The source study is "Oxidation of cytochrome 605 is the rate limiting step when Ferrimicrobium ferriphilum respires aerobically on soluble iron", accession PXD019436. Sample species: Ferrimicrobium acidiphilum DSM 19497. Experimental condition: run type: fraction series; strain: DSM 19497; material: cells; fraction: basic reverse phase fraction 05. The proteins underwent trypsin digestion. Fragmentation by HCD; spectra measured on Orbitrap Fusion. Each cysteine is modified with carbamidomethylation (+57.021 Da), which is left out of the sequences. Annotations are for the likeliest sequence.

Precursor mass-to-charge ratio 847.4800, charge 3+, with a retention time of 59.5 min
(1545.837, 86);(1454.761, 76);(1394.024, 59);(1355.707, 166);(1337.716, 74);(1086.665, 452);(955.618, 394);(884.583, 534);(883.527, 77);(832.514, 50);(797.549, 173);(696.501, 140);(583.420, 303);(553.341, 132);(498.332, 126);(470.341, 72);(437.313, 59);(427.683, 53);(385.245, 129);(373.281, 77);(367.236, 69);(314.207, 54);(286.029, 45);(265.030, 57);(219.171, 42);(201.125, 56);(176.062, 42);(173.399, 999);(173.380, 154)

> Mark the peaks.
y8: 884.583
y10: 1086.665
y9: 955.618
y5: 583.420
y7: 797.549
b13: 1355.707
y6: 696.501
b4: 385.245
b5: 498.332
b9: 883.527
y3: 373.281
b14: 1454.761
b4-H2O: 367.236
int LPIL: 437.313
b2: 201.125
b3: 314.207

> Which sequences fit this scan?
SLLALSVQALDDEVMASTLPILLK
Est. probability: 99%
Also possible: none found